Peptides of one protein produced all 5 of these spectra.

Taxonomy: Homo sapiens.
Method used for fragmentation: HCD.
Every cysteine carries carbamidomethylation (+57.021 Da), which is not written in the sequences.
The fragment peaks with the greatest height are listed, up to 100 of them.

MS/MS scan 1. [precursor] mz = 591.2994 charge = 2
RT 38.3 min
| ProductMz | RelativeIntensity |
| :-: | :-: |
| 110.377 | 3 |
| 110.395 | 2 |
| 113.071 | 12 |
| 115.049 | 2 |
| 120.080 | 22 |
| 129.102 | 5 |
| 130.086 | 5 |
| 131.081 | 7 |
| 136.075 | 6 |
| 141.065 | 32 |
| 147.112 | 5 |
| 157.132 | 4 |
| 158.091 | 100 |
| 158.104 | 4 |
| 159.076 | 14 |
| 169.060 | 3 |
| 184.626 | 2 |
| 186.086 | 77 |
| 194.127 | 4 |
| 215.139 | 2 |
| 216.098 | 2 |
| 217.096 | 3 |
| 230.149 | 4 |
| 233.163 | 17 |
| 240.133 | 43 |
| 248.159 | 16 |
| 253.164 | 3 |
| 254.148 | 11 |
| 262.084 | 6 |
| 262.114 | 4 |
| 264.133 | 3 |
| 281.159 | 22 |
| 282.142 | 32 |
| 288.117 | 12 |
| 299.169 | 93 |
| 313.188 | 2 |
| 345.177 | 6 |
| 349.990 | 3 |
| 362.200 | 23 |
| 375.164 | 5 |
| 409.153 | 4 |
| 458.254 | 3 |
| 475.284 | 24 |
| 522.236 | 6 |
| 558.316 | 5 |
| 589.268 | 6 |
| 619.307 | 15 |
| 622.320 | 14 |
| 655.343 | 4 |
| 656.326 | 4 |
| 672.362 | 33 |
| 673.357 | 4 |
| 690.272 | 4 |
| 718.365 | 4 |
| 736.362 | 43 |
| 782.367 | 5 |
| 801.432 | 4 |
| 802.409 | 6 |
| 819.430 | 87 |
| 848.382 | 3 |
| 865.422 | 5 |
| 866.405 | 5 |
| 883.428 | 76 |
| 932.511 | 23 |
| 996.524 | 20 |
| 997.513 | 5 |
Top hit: NAIFNM(ox)LNTK
How sure: 0.99
Annotated peaks: y1 = 147.112; y2 = 248.159; y3 = 362.200; y4 = 475.284; y5 = 622.320; y6 = 736.362; y7 = 883.428; b2 = 186.086; b3 = 299.169; y1-H2O = 129.102; y1-NH3 = 130.086; y2-H2O = 230.149; y3-NH3 = 345.177; y4-NH3 = 458.254; y6-CH4SO = 672.362; y7-CH4SO = 819.430; y7-H2O = 865.422; y7-NH3 = 866.405; y8-CH4SO = 932.511; b2-NH3 = 169.060; b3-H2O = 281.159; b3-NH3 = 282.142; a2 = 158.091; int NT = 216.098; int NM(ox) = 262.084; int NM(ox)L = 375.164; int FNM(ox) = 409.153; int IFNM(ox) = 522.236; imm F = 120.080

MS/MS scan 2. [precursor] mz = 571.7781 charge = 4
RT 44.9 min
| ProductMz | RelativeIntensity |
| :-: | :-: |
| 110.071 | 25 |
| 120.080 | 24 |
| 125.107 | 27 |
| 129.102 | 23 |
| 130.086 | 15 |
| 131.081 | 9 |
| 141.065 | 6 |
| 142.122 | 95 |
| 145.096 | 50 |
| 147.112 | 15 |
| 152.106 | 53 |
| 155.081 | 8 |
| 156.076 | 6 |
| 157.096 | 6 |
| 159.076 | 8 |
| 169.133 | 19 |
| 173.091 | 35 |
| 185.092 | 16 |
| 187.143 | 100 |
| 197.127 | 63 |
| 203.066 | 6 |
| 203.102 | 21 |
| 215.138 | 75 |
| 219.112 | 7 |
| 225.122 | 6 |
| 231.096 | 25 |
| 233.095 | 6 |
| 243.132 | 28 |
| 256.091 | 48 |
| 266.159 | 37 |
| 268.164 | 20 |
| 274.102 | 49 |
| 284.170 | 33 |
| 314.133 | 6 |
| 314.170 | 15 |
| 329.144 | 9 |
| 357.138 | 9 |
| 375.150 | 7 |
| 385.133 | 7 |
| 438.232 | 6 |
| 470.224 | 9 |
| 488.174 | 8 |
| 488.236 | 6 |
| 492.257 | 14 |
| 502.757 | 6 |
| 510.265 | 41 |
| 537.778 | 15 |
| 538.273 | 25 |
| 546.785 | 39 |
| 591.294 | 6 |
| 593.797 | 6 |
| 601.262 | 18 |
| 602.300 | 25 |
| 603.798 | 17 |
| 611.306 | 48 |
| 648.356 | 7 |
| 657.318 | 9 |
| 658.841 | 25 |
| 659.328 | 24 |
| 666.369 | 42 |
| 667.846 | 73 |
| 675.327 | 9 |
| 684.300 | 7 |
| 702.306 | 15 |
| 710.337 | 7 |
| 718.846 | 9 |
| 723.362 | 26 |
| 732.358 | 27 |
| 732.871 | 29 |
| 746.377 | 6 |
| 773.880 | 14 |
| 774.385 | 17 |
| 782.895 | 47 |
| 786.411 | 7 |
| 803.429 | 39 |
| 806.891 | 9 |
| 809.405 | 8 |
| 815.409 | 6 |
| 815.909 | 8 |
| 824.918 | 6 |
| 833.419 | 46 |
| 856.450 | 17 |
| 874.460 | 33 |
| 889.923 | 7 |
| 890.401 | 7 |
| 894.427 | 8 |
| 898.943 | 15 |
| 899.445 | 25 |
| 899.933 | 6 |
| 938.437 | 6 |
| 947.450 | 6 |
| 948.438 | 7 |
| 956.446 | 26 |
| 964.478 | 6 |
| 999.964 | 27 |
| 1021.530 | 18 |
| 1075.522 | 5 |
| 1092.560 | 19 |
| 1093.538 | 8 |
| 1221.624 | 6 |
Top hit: LTASDMTTELEAFAHRPEHK
How sure: 0.99
Annotated peaks: y1 = 147.112; y2 = 284.170; y4 = 510.265; y5 = 666.369; y6 = 803.429; y7 = 874.460; y8 = 1021.530; y9 = 1092.560; y9 2+ = 546.785; y10 = 1221.624; y10 2+ = 611.306; y11 2+ = 667.846; y13 2+ = 782.895; y14 2+ = 833.419; y15 2+ = 898.943; y16 2+ = 956.446; y17 2+ = 999.964; b2 = 215.138; b5 = 488.236; y1-H2O = 129.102; y1-NH3 = 130.086; y2-H2O = 266.159; y4-H2O = 492.257; y5-H2O = 648.356; y7-H2O = 856.450; y8-NH3 2+ = 502.757; y9-NH3 = 1075.522; y9-H2O 2+ = 537.778; y9-NH3 2+ = 538.273; y10-H2O 2+ = 602.300; y11-H2O 2+ = 658.841; y11-NH3 2+ = 659.328; y12-H2O 2+ = 723.362; y13-H2O 2+ = 773.880; y13-NH3 2+ = 774.385; y15-H2O 2+ = 889.923; y16-H2O 2+ = 947.450; b2-H2O = 197.127; b3-H2O = 268.164; b5-H2O = 470.224; b6-H2O = 601.262; b7-H2O = 702.306; a2 = 187.143; int AS-CO = 131.081; int AS-H2O = 141.065; int TA-CO = 145.096; int TA-H2O = 155.081; int AS = 159.076; int TA = 173.091; int TT-H2O = 185.092; int SD = 203.066; int TT = 203.102; int AF = 219.112; int EL-H2O = 225.122; int TE = 231.096; int MT = 233.095; int EL = 243.132; int ASD-H2O = 256.091; int ASD = 274.102; int LEA = 314.170; int TASD = 375.150; imm H = 110.071; imm F = 120.080; y15 2+ 13C = 899.445

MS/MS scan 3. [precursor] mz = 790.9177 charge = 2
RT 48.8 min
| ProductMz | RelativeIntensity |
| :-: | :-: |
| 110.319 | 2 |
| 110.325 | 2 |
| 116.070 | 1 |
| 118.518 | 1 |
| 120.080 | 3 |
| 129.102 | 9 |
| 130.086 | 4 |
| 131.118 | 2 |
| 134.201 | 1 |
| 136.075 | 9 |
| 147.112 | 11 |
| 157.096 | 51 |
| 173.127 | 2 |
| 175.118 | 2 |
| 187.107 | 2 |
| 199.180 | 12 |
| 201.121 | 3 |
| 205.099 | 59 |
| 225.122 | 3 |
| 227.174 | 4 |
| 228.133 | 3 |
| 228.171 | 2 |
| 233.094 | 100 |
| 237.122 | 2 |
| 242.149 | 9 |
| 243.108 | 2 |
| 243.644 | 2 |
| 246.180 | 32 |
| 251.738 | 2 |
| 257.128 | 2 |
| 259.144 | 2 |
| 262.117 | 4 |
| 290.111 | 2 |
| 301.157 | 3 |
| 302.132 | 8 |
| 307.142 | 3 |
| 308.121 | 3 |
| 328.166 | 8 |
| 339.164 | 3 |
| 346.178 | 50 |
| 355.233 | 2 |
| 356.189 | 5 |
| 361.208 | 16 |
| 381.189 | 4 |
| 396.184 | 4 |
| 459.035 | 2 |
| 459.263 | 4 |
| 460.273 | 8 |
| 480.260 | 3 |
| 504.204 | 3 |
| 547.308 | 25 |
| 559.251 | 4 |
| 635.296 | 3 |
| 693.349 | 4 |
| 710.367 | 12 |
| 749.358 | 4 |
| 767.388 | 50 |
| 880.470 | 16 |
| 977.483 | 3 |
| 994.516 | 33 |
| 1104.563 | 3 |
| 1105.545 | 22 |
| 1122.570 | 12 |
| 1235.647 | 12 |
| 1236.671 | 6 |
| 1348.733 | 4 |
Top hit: TMLLQNLGYSVDVK
How sure: 0.99
Annotated peaks: y1 = 147.112; y2 = 246.180; y3 = 361.208; y4 = 460.273; y5 = 547.308; y6 = 710.367; y7 = 767.388; y8 = 880.470; y9 = 994.516; y10 = 1122.570; y11 = 1235.647; y12 = 1348.733; b2 = 233.094; b3 = 346.178; b4 = 459.263; y1-H2O = 129.102; y1-NH3 = 130.086; y2-H2O = 228.171; y6-NH3 = 693.349; y9-NH3 = 977.483; y10-H2O = 1104.563; y10-NH3 = 1105.545; b3-H2O = 328.166; a2 = 205.099; int SV = 187.107; int LL-CO = 199.180; int LL = 227.174; int NL = 228.133; int LQ = 242.149; int QN = 243.108; int GYS-H2O = 290.111; int SVD = 302.132; int GYS = 308.121; int LLQ = 355.233; int LQN = 356.189; imm Y = 136.075

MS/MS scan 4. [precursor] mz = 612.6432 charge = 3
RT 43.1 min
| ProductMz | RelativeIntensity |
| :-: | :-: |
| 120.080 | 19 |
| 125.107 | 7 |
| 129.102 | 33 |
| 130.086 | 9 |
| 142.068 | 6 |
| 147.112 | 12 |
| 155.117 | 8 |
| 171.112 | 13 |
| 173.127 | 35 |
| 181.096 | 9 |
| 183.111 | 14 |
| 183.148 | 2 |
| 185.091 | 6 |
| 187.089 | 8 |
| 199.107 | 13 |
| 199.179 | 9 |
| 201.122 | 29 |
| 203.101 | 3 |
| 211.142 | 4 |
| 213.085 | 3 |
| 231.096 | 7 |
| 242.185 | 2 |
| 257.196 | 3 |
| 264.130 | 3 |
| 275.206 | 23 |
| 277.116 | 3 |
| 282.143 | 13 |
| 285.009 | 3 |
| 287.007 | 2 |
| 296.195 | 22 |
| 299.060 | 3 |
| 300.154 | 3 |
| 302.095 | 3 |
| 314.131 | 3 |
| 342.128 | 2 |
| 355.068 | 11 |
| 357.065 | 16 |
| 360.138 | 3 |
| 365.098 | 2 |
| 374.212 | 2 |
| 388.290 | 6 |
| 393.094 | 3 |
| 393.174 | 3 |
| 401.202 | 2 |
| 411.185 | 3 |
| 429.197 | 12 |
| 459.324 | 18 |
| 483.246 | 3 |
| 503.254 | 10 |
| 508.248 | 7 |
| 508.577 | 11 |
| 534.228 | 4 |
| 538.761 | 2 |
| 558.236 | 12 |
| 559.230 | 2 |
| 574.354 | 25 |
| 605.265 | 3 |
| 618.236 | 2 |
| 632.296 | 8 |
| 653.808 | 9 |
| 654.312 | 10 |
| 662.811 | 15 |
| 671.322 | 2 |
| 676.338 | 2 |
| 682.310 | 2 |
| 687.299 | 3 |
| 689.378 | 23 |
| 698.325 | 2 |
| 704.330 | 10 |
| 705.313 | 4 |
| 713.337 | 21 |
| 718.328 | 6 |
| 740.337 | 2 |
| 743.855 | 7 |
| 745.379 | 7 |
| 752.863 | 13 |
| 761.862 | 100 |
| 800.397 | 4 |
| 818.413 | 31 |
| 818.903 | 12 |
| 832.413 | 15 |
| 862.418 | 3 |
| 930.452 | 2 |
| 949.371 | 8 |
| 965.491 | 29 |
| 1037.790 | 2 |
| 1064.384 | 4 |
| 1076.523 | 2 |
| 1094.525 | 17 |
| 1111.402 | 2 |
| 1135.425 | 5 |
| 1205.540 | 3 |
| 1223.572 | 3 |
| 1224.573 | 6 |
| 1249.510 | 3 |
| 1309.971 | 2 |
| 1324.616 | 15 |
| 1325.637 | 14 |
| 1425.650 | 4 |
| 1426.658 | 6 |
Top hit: LSLPTTEEFEDDAIKK
How sure: 0.99
Annotated peaks: y1 = 147.112; y2 = 275.206; y3 = 388.290; y4 = 459.324; y5 = 574.354; y6 = 689.378; y7 = 818.413; y8 = 965.491; y8 2+ = 483.246; y9 = 1094.525; y10 = 1223.572; y11 = 1324.616; y11 2+ = 662.811; y12 = 1425.650; y12 2+ = 713.337; y13 2+ = 761.862; b2 = 201.122; y1-H2O = 129.102; y1-NH3 = 130.086; y2-H2O = 257.196; y7-H2O = 800.397; y7-NH3 2+ = 401.202; y9-H2O = 1076.523; y9-H2O 2+ = 538.761; y11-H2O 2+ = 653.808; y12-H2O 2+ = 704.330; y13-H2O 2+ = 752.863; b2-H2O = 183.111; b3-H2O = 296.195; a2 = 173.127; int PT-CO = 171.112; int PT-H2O = 181.096; int LP-CO = 183.148; int TT-H2O = 185.091; int PT = 199.107; int TT = 203.101; int LP = 211.142; int TE-H2O = 213.085; int TE = 231.096; int IK = 242.185; int EF = 277.116; int PTT-H2O = 282.143; int PTT = 300.154; int DDA = 302.095; int TEE-H2O = 342.128; int TEE = 360.138; int PTTE = 429.197; int PTTEE = 558.236; imm F = 120.080; y11-H2O 2+ 13C = 654.312; y12 13C = 1426.658

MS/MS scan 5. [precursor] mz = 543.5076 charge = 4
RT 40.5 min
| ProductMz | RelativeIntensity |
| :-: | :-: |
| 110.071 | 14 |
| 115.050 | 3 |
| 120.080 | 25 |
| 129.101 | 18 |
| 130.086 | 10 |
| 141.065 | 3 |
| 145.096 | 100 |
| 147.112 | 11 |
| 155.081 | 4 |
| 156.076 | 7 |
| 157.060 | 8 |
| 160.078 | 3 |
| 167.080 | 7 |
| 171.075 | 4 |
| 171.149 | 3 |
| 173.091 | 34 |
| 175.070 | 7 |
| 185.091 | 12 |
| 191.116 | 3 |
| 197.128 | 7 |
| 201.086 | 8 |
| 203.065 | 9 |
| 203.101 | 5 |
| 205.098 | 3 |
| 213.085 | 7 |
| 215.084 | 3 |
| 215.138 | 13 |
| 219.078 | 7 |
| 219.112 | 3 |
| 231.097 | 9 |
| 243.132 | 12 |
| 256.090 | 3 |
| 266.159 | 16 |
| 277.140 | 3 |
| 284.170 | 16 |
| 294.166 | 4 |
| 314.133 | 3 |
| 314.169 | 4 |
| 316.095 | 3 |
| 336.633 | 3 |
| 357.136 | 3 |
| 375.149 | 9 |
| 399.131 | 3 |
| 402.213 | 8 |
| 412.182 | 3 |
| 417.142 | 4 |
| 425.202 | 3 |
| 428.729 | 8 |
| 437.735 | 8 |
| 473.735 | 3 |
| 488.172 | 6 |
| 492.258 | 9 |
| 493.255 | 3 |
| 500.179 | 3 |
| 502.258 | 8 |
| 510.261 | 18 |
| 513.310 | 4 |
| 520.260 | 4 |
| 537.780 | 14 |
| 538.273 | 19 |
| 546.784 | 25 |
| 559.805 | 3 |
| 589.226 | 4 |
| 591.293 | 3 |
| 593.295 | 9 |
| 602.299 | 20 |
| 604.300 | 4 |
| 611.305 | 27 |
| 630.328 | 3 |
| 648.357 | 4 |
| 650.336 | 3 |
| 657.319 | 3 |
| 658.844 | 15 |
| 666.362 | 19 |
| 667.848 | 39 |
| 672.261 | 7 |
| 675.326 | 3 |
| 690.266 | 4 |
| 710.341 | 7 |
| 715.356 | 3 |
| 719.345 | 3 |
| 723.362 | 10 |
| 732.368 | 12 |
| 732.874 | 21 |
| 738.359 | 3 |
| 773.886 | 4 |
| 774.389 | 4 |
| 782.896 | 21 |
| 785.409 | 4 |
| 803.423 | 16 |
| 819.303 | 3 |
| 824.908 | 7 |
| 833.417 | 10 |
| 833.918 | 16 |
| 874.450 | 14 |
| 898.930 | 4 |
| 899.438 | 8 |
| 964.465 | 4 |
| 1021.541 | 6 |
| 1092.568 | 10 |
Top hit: TASDMTTELEAFAHRPEHK
How sure: 0.99
Annotated peaks: y1 = 147.112; y2 = 284.170; y4 = 510.261; y5 = 666.362; y6 = 803.423; y6 2+ = 402.213; y7 = 874.450; y7 2+ = 437.735; y9 = 1092.568; y9 2+ = 546.784; y10 2+ = 611.305; y11 2+ = 667.848; y12 2+ = 732.368; y13 2+ = 782.896; y14 2+ = 833.417; y15 2+ = 898.930; b2 = 173.091; b4 = 375.149; y1-H2O = 129.101; y1-NH3 = 130.086; y2-H2O = 266.159; y4-H2O = 492.258; y5-H2O = 648.357; y6-H2O = 785.409; y7-H2O 2+ = 428.729; y8-H2O 2+ = 502.258; y9-H2O 2+ = 537.780; y9-NH3 2+ = 538.273; y10-H2O 2+ = 602.299; y11-H2O 2+ = 658.844; y12-H2O 2+ = 723.362; y13-H2O 2+ = 773.886; y13-NH3 2+ = 774.389; y14-NH3 2+ = 824.908; b2-H2O = 155.081; b4-H2O = 357.136; b5-H2O = 488.172; b6-H2O = 589.226; b7-H2O = 690.266; a2 = 145.096; int SD-CO = 175.070; int TT-H2O = 185.091; int AF-CO = 191.116; int EA = 201.086; int SD = 203.065; int TT = 203.101; int TE-H2O = 213.085; int EL-CO = 215.138; int AF = 219.112; int TE = 231.097; int EL = 243.132; int HR = 294.166; int LEA = 314.169; int HRPE = 520.260; imm H = 110.071; imm F = 120.080; y12 2+ 13C = 732.874; y14 2+ 13C = 833.918; y15 2+ 13C = 899.438

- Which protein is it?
  Caspase-1 (CASP1, P29466).

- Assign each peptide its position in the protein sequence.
  TMLLQNLGYSVDVK (190-203), LTASDMTTELEAFAHRPEHK (206-225), TASDMTTELEAFAHRPEHK (207-225), NAIFNMLNTK (259-268), LSLPTTEEFEDDAIKK (305-320).

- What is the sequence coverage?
  60 of 404 amino acid residues (15%).